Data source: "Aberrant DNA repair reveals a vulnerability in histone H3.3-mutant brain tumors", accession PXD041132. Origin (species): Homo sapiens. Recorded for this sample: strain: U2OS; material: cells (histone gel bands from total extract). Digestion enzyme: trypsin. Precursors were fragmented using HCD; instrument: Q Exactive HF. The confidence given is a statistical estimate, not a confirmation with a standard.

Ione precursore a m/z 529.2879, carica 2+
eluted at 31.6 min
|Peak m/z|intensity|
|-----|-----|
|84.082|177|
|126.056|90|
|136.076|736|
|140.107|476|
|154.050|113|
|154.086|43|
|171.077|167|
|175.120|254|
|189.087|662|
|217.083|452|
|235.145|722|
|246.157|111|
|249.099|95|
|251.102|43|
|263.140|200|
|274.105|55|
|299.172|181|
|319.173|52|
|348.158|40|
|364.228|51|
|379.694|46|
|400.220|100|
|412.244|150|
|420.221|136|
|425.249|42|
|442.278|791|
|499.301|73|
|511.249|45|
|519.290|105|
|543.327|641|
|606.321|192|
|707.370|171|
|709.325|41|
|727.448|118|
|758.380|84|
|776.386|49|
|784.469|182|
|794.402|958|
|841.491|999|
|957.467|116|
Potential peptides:
#1 SEGGK[Propionyl]TPVAR - 0.90
Chemical formula: C44H76N14O16; Theoretical neutral mass: 1056.5564 Da; Matched intensity: 59%; Bonds covered: 7 of 9; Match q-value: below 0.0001; Protein match: Inhibitor of nuclear factor kappa-B kinase-interacting protein (IKBIP, Q70UQ0); Residues: 24-33; Observed mass: 1056.561 Da; Stretches of unproven order: S1-E2, P7-V8
Peak assignments:
175.120  y1 +R
246.157  y2 +A
442.278  y4 +PV
543.327  y5 +T
727.448  y6 +K[Propionyl]
364.228  y6^2
784.469  y7 +G
841.491  y8 +G
217.083  b2 +SE
274.105  b3 +G
425.249  y4-NH3
412.244  y8-H2O^2
794.402  b8-H2O
189.087  a2
299.172  int. GGK[Propionyl]
400.220  int. GGK[Propionyl]T